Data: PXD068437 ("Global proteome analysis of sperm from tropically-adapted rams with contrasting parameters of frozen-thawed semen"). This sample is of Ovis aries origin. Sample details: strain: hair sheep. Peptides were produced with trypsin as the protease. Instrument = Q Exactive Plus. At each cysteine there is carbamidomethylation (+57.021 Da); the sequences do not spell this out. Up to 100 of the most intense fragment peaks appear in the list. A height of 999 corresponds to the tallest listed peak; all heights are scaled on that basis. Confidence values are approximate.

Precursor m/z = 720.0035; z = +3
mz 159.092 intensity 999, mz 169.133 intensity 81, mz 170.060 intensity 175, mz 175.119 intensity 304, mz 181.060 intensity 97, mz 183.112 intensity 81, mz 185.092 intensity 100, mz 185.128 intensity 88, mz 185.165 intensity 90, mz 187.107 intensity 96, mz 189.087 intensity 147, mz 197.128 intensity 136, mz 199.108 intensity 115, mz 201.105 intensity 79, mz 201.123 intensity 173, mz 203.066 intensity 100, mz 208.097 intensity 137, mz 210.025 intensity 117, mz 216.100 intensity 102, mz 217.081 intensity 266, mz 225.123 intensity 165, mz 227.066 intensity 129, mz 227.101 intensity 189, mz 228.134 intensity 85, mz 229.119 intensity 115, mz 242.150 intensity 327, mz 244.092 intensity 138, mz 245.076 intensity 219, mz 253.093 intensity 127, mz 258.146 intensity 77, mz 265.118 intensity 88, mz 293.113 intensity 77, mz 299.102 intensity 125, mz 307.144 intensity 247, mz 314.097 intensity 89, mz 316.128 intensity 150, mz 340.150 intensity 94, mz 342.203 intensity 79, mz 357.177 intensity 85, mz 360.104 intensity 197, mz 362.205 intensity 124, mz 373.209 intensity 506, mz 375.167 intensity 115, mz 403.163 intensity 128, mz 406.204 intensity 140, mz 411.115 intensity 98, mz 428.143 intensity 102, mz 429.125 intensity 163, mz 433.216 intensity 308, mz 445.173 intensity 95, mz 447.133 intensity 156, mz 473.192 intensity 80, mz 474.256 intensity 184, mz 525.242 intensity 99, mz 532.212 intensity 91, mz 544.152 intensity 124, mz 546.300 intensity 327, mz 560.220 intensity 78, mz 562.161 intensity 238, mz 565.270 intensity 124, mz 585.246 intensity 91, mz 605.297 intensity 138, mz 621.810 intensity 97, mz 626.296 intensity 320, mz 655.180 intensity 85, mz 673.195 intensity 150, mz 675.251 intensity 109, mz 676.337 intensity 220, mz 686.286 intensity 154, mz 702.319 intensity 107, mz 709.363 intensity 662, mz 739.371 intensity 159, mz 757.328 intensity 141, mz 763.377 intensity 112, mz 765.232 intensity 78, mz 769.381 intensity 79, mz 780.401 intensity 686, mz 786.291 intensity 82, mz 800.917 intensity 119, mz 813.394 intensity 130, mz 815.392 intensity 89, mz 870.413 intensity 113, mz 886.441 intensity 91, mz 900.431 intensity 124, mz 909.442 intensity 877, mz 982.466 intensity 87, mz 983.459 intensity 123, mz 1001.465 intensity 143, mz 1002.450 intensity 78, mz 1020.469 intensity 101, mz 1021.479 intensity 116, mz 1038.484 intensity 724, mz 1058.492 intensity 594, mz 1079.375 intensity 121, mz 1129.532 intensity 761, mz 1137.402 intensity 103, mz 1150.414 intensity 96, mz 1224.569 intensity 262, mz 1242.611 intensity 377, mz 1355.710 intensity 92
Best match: LQDSDEDLLAGTSHAMTPEK - 0.99
PTMs: none; Monoisotopic mass: 2156.9896 Da; Precursor mass error: -0.4 ppm; Explained intensity: 27%; Bonds covered: 13 of 19; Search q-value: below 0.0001; Organism: Ovis aries; Residues whose order the peaks leave open: L1-Q2, S4-D7, P18-K20
Fragment assignments: 373.209 is y3 +PEK, 187.107 is y3²⁺, 474.256 is y4 +T, 605.297 is y5 +M, 676.337 is y6 +A, 813.394 is y7 +H, 900.431 is y8 +S, 1001.465 is y9 +T, 1058.492 is y10 +G, 1129.532 is y11 +A, 565.270 is y11²⁺, 1242.611 is y12 +L, 621.810 is y12²⁺, 1355.710 is y13 +L, 242.150 is b2 +LQ, 357.177 is b3 +D, 258.146 is y2-H2O, 229.119 is y4-NH3²⁺, 983.459 is y9-H2O, 225.123 is b2-NH3, 340.150 is b3-NH3, 342.203 is DLL internal, 360.104 is DED internal, 447.133 is DSDE internal